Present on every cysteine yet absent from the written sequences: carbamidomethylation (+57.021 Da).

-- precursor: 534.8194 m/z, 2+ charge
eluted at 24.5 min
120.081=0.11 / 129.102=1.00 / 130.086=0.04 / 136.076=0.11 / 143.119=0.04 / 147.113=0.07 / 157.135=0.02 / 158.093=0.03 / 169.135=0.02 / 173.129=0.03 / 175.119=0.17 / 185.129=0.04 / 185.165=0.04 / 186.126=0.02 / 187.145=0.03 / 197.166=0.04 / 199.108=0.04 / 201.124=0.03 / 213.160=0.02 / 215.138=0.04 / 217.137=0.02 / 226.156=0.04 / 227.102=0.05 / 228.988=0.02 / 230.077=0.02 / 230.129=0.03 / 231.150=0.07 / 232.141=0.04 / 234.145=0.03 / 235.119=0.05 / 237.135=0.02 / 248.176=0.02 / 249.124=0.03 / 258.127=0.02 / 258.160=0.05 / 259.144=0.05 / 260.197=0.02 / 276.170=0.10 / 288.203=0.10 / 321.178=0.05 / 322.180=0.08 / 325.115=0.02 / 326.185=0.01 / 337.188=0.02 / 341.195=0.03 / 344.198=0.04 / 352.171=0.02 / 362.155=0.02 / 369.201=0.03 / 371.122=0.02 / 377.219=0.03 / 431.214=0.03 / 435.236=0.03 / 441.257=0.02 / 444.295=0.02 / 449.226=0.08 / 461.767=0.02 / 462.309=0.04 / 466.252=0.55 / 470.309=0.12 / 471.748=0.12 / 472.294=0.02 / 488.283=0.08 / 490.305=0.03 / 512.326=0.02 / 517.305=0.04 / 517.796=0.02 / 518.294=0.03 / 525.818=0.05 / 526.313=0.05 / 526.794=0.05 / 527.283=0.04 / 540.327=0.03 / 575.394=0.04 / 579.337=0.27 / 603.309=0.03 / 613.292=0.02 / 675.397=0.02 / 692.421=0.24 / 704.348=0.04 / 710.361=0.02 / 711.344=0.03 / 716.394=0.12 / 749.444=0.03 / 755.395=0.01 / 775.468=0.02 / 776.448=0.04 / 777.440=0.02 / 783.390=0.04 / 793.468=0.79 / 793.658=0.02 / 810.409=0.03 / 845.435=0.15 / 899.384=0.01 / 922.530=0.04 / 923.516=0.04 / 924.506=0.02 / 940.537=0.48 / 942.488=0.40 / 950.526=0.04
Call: KFTLLPHGR [99%]
PTMs: none
Precursor mass error: +0.2 ppm
Cleavages seen: 8 of 8
Interpreted peaks: [(120.081, "Imm-F"), (158.093, "y1-NH3"), (175.119, "y1"), (187.145, "int TL-CO"), (215.138, "int TL"), (232.141, "y2"), (235.119, "int PH"), (248.176, "a2"), (249.124, "int FT"), (258.160, "b2-H2O"), (259.144, "b2-NH3"), (276.170, "b2"), (352.171, "y3-NH3"), (369.201, "y3"), (377.219, "b3"), (449.226, "y4-NH3"), (461.767, "y8-H2O++"), (462.309, "a4"), (466.252, "y4"), (472.294, "b4-H2O"), (490.305, "b4"), (525.818, "prec-H2O++"), (579.337, "y5"), (675.397, "y6-NH3"), (692.421, "y6"), (776.448, "y7-NH3"), (793.468, "y7"), (922.530, "y8-H2O"), (923.516, "y8-NH3"), (940.537, "y8")]

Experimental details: Recorded for this sample: organism: Metallosphaera javensis; material: whole cells; treatment: none (host monoculture). Cleavage enzyme: trypsin. Fragment spectra were generated by HCD and measured on Orbitrap Exploris 480.